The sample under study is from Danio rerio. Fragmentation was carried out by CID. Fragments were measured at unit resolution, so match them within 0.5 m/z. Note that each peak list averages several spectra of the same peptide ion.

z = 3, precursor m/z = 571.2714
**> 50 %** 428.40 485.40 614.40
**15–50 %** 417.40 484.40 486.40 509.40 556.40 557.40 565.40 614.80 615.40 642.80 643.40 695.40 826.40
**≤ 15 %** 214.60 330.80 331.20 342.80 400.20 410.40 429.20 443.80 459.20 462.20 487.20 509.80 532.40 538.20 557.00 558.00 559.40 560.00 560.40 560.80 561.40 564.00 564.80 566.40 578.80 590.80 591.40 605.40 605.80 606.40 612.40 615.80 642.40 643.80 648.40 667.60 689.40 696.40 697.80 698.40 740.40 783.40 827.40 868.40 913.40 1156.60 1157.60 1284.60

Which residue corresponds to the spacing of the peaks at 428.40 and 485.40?
The interval measures 57.00 and matches glycine (G), residue mass 57.02.

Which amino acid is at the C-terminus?
Residue: lysine (K).

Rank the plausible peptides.
1. FGIVDYMSDQAGPPSK | 0.99

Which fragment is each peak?
331.20 y3, 342.80 y7(2+), 400.20 y8(2+), 410.40 y4-H2O, 417.40 b4, 428.40 y4, 429.20 y4 M+1, 443.80 y9(2+), 485.40 y5, 486.40 y5 M+1, 509.40 y10(2+), 532.40 b5, 556.40 y6, 565.40 precursor-H2O(3+), 578.80 b10(2+), 590.80 y11(2+), 605.40 b11-H2O(2+), 614.40 b11(2+), 642.80 b12(2+), 648.40 y12(2+), 695.40 b6, 696.40 b6 M+1, 697.80 y13(2+), 826.40 b7, 827.40 b7 M+1, 913.40 b8, 1156.60 b10, 1157.60 b10 M+1, 1284.60 b12

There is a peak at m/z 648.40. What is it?
m/z: 648.40 | Ion: y12(2+) | Description: the last 12 residues (DYMSDQAGPPSK), charge 2+